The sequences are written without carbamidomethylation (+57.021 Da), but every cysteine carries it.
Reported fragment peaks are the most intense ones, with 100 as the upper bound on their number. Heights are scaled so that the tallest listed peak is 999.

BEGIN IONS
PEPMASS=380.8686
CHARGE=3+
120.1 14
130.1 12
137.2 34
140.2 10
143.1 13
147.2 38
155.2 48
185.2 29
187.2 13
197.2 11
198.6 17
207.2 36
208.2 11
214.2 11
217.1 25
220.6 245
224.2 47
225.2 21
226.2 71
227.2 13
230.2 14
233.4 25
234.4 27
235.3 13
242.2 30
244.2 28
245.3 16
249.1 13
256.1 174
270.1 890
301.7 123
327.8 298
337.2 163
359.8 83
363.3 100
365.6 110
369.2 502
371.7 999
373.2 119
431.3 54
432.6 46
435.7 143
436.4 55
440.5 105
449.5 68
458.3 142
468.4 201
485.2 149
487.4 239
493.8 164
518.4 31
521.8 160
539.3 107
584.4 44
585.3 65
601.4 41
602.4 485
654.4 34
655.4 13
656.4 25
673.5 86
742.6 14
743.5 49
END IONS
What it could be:
* GR(+10)PFADNFAK(+8) [firm]
Modified residues: a heavy SILAC label on R2 and a heavy SILAC label on K10
Chemical formula: C39[13C]12H75N9[15N]6O14
Matched intensity: 49%
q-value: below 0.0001
Protein: 3-isopropylmalate dehydratase large subunit (leuC, A6QIQ5)
Position in protein: 244-253
Matched peaks: 270.1 b5 2+, 602.4 y5, 327.8 b6 2+, 487.4 y4, 468.4 b4, 493.8 b9 2+, 337.2 y6 2+, 458.3 b8 2+, 301.7 y5 2+, 373.2 y3, 539.3 b5, 673.5 y6, 226.2 y2, 585.3 y5-NH3, 155.2 y1, 224.2 b2, 137.2 y1-H2O, 654.4 b6, 244.2 y4 2+, 656.4 y6-NH3, 655.4 b6 isotope

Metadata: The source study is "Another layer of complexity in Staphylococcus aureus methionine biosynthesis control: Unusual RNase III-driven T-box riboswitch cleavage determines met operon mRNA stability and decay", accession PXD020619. Organism of origin: Staphylococcus aureus subsp. aureus str. Newman. Conditions of this sample: strain: Newman; material: cells; medium: chemically defined medium without methionine; treatment: methionine addition after methionine deprivation; dose: 10 mM methionine. Protein digestion was performed with trypsin. Low-resolution MS/MS; allow 0.5 m/z on fragment masses.